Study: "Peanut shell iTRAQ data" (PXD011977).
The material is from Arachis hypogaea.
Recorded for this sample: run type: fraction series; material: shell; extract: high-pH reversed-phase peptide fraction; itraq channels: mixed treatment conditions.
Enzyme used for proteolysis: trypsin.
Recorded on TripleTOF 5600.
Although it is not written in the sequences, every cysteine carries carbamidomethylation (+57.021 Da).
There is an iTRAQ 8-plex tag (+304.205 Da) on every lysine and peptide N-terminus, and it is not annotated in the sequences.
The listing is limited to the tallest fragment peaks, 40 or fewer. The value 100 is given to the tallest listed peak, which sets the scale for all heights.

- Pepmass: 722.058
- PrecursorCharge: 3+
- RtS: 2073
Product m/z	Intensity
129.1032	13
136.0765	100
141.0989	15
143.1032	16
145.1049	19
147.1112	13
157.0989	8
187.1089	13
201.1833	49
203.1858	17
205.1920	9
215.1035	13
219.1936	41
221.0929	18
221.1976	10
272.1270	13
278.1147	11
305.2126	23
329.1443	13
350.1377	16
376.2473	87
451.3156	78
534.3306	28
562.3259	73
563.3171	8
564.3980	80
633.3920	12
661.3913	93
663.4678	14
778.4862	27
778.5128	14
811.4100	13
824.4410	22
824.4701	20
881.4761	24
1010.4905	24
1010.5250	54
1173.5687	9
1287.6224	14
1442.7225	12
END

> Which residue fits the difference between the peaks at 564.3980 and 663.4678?
The separation is 99.0698, consistent with valine (V) at residue mass 99.0684.

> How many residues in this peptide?
Number of residues: 14.

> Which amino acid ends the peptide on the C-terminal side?
K (lysine).

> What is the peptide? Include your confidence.
AWVYGEYGGVDVLK
Conf.: confident, 99%

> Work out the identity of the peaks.
y1 at 451.3156, y2 at 564.3980, y3 at 663.4678, y4 at 778.4862, b1 at 376.2473, b2 at 562.3259, b3 at 661.3913, b5 at 881.4761, b6 at 1010.5250, b7 at 1173.5687, b9 at 1287.6224, a2 at 534.3306, a3 at 633.3920, int(VD) at 215.1035, int(YG) at 221.0929, int(GGVD) at 329.1443, Imm-Y at 136.0765, tag ion at 305.2126

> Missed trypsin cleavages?
No, none.

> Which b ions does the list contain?
b1, b2, b3, b5, b6, b7 and b9.

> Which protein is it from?
Enoyl reductase (ER) domain-containing protein (Ahy_B03g062760, A0A444ZV87), residues 79 to 92 (not unique: other genes encoding it, 1).